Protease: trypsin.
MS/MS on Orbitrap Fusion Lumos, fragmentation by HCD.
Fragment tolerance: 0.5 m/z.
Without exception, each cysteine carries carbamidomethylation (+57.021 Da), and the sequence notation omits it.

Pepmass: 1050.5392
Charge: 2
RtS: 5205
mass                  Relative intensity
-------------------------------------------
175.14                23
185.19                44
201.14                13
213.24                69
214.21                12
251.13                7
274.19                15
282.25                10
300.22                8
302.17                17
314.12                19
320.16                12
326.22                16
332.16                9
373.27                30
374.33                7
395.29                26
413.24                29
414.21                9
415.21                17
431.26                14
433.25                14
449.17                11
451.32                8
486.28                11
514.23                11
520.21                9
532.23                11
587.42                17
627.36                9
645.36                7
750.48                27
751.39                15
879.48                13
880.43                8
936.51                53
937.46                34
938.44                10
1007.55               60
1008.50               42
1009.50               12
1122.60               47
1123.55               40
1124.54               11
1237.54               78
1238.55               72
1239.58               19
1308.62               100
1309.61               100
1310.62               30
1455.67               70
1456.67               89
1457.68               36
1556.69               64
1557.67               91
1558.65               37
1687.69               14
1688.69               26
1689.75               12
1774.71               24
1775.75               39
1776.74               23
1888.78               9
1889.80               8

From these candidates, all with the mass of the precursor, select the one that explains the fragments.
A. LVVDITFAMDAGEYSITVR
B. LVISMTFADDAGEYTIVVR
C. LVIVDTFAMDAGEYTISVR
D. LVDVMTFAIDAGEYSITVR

Final answer: B, LVISMTFADDAGEYTIVVR. Matches among the b and y ions: 3 for A, 20 for B, 5 for C and 3 for D.

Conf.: almost certain, 99%
Peak labels:
175.14,y1
185.19,a2
213.24,b2
274.19,y2
326.22,b3
373.27,y3
374.33,y3 13C
395.29,b4-H2O
413.24,b4
414.21,b4 13C
486.28,y4
587.42,y5
627.36,b6-H2O
645.36,b6
750.48,y6
751.39,y6 13C
879.48,y7
880.43,y7 13C
936.51,y8
937.46,y8 13C
1007.55,y9
1008.50,y9 13C
1122.60,y10
1123.55,y10 13C
1237.54,y11
1238.55,y11 13C
1308.62,y12
1309.61,y12 13C
1455.67,y13
1556.69,y14
1687.69,y15
1774.71,y16